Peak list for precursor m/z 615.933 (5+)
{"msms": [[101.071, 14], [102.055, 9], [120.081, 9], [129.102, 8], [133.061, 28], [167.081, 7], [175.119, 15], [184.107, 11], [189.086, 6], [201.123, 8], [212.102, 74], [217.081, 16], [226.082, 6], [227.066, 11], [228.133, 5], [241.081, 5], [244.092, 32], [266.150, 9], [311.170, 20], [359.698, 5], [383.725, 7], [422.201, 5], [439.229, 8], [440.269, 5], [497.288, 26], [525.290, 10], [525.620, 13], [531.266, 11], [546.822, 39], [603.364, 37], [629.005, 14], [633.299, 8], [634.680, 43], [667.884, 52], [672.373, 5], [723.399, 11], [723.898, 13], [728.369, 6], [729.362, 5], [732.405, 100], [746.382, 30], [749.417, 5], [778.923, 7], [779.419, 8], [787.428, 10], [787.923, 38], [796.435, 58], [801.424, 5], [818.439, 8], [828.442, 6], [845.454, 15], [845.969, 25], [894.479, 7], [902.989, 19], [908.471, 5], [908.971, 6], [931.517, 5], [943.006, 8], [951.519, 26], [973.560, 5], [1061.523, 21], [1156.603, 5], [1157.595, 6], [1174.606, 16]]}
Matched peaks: immonium Q (101.07); immonium E (102.06); immonium F (120.08); y1 (175.12); int. PN-CO (184.11); int. TD-CO (189.09); int. VT (201.12); int. PN (212.10); int. TD (217.08); b2-H2O (226.08); b2-NH3 (227.07); int. VQ (228.13); b2 (244.09); int. PNV (311.17); y6^2 (383.73); int. PNVQ (439.23); y7^2 (440.27); y8^2 (497.29); b9^2 (531.27); y9^2 (546.82); y10^2 (603.36); b5 (633.30); y16^3 (634.68); y11^2 (667.88); y17^3 (672.37); y12-H2O^2 (723.40); y12-NH3^2 (723.90); b6-H2O (728.37); y12^2 (732.41); b6 (746.38); y6-NH3 (749.42); y13-H2O^2 (787.43); y13-NH3^2 (787.92); y13^2 (796.44); b7 (845.45); y14^2 (845.97); y15-NH3^2 (894.48); y15^2 (902.99); y16-NH3^2 (943.01); y16^2 (951.52); b9 (1061.52); b10-H2O (1156.60); b10 (1174.61)
Call: DQFNKLVTDLPNVQEEIVNIHNALRR
Chance of being right: 99%
Could also be: nothing close
Mods: none
Molecular formula: C134H219N41O42
Protein: Cysteine-rich secretory protein 1 (CRISP1, P54107)
Protein's organism: Homo sapiens
Observed mass: 3074.629 Da

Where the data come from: The sample was obtained from Homo sapiens. For digestion, trypsin was used. Peptides were fragmented with HCD.